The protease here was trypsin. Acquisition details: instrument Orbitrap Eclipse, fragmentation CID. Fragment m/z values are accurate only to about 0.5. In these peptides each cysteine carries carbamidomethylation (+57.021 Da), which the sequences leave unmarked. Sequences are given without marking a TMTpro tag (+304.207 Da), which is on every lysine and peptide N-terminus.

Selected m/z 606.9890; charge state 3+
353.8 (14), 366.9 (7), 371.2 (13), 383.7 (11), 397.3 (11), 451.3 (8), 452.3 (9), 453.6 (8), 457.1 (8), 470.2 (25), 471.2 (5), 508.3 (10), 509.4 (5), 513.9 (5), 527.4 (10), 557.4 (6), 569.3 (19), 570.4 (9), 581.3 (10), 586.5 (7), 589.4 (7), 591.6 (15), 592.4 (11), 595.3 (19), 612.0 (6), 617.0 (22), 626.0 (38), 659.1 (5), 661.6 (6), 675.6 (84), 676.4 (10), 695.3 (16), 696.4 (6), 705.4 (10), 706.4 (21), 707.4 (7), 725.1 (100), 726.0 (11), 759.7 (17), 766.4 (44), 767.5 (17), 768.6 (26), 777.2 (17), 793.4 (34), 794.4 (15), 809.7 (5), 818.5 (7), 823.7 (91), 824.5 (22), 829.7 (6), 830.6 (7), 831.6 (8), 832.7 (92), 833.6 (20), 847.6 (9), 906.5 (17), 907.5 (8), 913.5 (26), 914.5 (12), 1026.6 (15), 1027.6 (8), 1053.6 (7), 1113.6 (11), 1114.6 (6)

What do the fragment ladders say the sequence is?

The precursor ion (m/z 606.9890, charge 3+) has a neutral mass of 1817.945 Da.

y series, reading in from the C-terminus, initial value water plus a proton (19.018):
y(n) 371.2: +352.2 = an unassigned stretch
y(n) 470.2: +99.0 = V
y(n) 569.3: +99.1 = V
y(n) 706.4: +137.1 = H
y(n) 793.4: +87.0 = S
y(n) 906.5: +113.1 = L/I
y(n) 1053.6: +147.1 = F
Last y ion to whole peptide (MH+): 765.4 = an unassigned stretch

The b ions, taken from the N-terminus, build up from a proton (1.007):
b1 452.3: +451.3 = F with the terminal +304.21
b2 581.3: +129.0 = E
b3 695.3: +114.0 = N
b4 766.4: +71.1 = A
b5 913.5: +147.1 = F
b6 1026.6: +113.1 = L/I
b7 1113.6: +87.0 = S

Result: FENAFLSHVV[gap 352.2], incomplete where a mass is shown. Mass does not tell L from I, so L stands for either.

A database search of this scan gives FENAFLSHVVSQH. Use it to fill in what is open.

SQH weighs 352.150, for the gap of 352.2.
Peptide mass: 1817.939 Da (calculated).

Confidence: 0.99
Fragment annotation:
- 371.2: y3
- 470.2: y4
- 569.3: y5
- 706.4: y6
- 353.8: y6++
- 793.4: y7
- 397.3: y7++
- 906.5: y8
- 1053.6: y9
- 527.4: y9++
- 452.3: b1
- 581.3: b2
- 695.3: b3
- 766.4: b4
- 913.5: b5
- 1026.6: b6
- 513.9: b6++
- 1113.6: b7
- 557.4: b7++
- 626.0: b8++
- 675.6: b9++
- 725.1: b10++
- 768.6: b11++
- 832.7: b12++
- 617.0: b8-H2O++
- 823.7: b12-H2O++
- 471.2: y4 iso1
- 570.4: y5 iso1
- 696.4: b3 iso1
- 707.4: y6 iso1
- 767.5: b4 iso1
- 794.4: y7 iso1
- 907.5: y8 iso1
- 914.5: b5 iso1
- 1027.6: b6 iso1
- 1114.6: b7 iso1